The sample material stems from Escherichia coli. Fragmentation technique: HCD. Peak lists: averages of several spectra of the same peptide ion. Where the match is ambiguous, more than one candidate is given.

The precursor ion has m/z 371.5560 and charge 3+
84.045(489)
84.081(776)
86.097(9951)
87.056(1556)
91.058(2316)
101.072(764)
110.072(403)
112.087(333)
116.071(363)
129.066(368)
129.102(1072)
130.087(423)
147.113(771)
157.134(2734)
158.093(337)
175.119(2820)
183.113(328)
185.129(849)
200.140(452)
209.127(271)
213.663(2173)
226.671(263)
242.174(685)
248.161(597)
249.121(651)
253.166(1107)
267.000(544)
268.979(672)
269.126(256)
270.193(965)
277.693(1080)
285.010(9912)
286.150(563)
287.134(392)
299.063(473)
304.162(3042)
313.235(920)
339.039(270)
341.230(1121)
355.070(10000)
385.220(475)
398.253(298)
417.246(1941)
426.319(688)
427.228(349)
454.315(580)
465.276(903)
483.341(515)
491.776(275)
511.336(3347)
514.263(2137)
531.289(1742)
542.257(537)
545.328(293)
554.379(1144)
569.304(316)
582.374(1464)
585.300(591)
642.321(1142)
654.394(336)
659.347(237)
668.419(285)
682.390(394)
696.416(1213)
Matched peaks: imm(E-H2O) (84.045); imm(L/I) (86.097); imm(N) (87.056); internal GA-CO (101.072); imm(R-NH3) (112.087); internal GA (129.066); internal AL-CO (157.134); y1-NH3 (158.093); y1 (175.119); internal AL (185.129); y3++ (209.127); b2-NH3 (253.166); b2 (270.193); y2-H2O (286.150); y2-NH3 (287.134); y2 (304.162); a3 (313.235); b3 (341.230); internal RALG (398.253); y3 (417.246); a4 (426.319); b4 (454.315); a5 (483.341); y9-NH3++ (491.776); b5 (511.336); y4-NH3 (514.263); y4 (531.289); a6 (554.379); b6 (582.374); y5-NH3 (585.300); y6-NH3 (642.321); y6 (659.347); a7 (668.419); b7 (696.416)
ID: LRALGANIER
Chance of being right: 99%
Calculated mass: 1111.6462 Da
Matched intensity: 55%
Bonds covered: 8 of 9
Source protein: UDP-N-acetylglucosamine 1-carboxyvinyltransferase (murA, P0A749)
Protein positions: 406-415
Species: Escherichia coli
Residues whose order the peaks leave open: L1-R2